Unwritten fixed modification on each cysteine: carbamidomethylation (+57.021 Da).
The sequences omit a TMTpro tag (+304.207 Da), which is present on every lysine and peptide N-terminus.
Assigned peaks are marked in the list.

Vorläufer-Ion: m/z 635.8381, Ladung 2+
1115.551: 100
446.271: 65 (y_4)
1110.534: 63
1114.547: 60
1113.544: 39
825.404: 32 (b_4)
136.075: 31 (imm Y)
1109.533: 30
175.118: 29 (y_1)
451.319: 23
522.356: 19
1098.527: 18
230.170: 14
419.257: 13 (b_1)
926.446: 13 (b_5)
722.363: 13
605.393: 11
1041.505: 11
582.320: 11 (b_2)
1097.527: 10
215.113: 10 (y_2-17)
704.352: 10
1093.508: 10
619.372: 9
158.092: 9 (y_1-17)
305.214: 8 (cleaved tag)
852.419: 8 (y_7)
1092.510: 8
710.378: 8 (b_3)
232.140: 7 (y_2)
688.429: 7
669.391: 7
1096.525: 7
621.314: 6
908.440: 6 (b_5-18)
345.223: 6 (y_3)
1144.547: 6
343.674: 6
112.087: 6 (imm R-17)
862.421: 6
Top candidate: NYQDTIGR
How sure: secure
Modified residues: only the fixed ones; Theoretical neutral mass: 1269.6638 Da; Intensity explained: 35%; Bonds covered: 7 of 7; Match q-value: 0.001; Species: Homo sapiens; Observed mass: 1269.662 Da; Residues the ladder does not order: none

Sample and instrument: Source organism: Homo sapiens. The digest was prepared with trypsin. Setup: Orbitrap Exploris 480, HCD.